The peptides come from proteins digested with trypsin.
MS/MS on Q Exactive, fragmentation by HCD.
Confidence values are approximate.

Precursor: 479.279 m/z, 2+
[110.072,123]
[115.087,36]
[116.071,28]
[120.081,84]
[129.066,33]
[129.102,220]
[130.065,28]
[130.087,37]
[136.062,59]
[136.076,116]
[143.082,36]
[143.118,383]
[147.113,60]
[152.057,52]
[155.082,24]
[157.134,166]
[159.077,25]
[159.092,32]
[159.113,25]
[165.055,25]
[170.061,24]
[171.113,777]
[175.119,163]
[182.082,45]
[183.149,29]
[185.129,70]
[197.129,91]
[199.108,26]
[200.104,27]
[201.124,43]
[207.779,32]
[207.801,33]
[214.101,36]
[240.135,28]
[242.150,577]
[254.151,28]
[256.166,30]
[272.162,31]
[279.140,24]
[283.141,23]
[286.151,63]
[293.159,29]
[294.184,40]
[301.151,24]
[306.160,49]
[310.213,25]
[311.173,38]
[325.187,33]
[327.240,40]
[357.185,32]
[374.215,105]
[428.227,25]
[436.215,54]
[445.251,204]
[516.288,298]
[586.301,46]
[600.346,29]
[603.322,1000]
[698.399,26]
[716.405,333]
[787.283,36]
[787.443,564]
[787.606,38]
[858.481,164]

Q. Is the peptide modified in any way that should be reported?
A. Negative.

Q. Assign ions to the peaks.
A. y1 (175.12), y3 (374.22), y4 (445.25), y5 (516.29), y6 (603.32), y7 (716.41), y8 (787.44), y9 (858.48), b2 (171.11), b3 (242.15), y2-NH3 (286.15), y3-NH3 (357.19), y4-NH3 (428.23), y6-H2O^2 (293.16), y7-H2O (698.40), a2 (143.12), AA-CO internal (115.09), AA internal (143.08), AL-CO internal (157.13), SA internal (159.08), AL internal (185.13), AQ internal (200.10), LS internal (201.12), ALS-H2O internal (254.15), AAL internal (256.17), ALS internal (272.16), SAAA internal (301.15)

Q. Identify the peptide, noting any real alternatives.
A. VAALSAAAQR [very high]